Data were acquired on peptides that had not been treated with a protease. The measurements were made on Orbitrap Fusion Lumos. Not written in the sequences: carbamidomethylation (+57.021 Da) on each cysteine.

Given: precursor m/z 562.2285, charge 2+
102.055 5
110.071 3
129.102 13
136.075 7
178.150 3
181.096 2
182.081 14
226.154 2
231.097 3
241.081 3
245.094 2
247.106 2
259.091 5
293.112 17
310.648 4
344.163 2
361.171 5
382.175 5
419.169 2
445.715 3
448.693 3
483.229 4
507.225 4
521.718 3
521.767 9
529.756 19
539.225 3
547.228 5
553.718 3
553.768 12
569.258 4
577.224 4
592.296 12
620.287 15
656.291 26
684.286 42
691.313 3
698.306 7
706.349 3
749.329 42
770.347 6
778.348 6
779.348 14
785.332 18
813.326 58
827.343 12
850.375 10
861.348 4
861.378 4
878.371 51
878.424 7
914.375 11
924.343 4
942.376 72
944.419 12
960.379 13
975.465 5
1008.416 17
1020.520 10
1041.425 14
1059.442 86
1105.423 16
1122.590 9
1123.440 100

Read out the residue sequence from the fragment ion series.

For precursor m/z 562.2285 and charge 2+: neutral mass 1122.442 Da.

The y series goes from the C-terminus, and its starting value is water plus a proton (19.018):
y1 182.081: +163.063 = Y
y ion 577.224: +395.143 = a gap that this step does not resolve
y ion 861.378: +284.154 = a gap (could be Q + R, in either order)
y ion 1008.416: +147.038 = M(+15.99)
End of the y ladder to MH+: 115.03 = D

b ladder from the N-terminus, baseline proton = 1.007:
b ion 419.169: +418.162 = a gap that this step does not resolve
b ion 547.228: +128.059 = Q
b ion 684.286: +137.058 = H
b ion 813.326: +129.040 = E
b ion 942.376: +129.050 = E
Step from the last b ion to MH+ less water: 163.06 = Y

Joining the ladders at b 419.169 and y 861.378: 156.09 = R

Record: peptide DM[Oxidation]RQHEEY, matched; mass 1122.440 Da, calculated.

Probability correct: 0.99
Identified fragments:
102.055 imm E
110.071 imm H
136.075 imm Y
182.081 y1
293.112 y2-H2O
419.169 b3
483.229 b4-CH4SO
547.228 b4
553.718 precursor-NH3++
569.258 internal-M[Oxidation]RQH
577.224 y4
620.287 b5-CH4SO
656.291 a5
684.286 b5
749.329 b6-CH4SO
785.332 a6
813.326 b6
861.378 y6
878.371 b7-CH4SO
914.375 a7
942.376 b7
944.419 y7-CH4SO
1008.416 y7
1123.440 precursor